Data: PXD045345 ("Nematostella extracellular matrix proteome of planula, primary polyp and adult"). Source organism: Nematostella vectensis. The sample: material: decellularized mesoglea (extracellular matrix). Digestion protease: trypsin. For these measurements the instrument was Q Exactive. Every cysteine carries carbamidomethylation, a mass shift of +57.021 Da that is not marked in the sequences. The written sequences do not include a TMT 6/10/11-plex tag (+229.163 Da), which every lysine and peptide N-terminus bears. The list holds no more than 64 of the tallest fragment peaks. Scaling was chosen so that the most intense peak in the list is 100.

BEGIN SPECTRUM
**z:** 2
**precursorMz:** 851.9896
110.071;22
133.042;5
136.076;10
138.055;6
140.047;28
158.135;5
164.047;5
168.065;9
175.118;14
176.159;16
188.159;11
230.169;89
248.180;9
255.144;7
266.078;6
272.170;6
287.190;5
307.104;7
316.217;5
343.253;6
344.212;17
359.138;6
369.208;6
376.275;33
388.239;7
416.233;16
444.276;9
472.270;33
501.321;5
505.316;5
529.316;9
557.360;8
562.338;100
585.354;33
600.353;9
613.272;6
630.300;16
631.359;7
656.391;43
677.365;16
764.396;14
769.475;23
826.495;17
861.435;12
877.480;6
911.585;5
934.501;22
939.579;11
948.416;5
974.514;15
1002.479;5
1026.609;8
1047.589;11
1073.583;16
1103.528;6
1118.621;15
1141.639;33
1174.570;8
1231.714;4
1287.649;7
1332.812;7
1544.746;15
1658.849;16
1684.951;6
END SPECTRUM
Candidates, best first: {"NQLALGLSN[Deamidated]GEK": "near certain, 99%"}
Modifications: deamidation on N9
Elemental formula: C68[13C]8H129N17[15N]2O24
Calculated monoisotopic mass: 1701.9667 Da
Share of listed intensity explained: 59%
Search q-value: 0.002
Precursor neutral mass: 1701.965 Da
Marked peaks: 230.169 = tag ion, 316.217 = a1, 344.212 = b1, 376.275 = y1, 444.276 = a2, 472.270 = b2, 505.316 = y2, 557.360 = a3, 562.338 = y3, 585.354 = b3, 656.391 = b4, 677.365 = y4, 764.396 = y5, 769.475 = b5, 826.495 = b6, 877.480 = y6, 911.585 = a7, 934.501 = y7, 939.579 = b7, 1026.609 = b8, 1047.589 = y8, 1118.621 = y9, 1141.639 = b9, 1231.714 = y10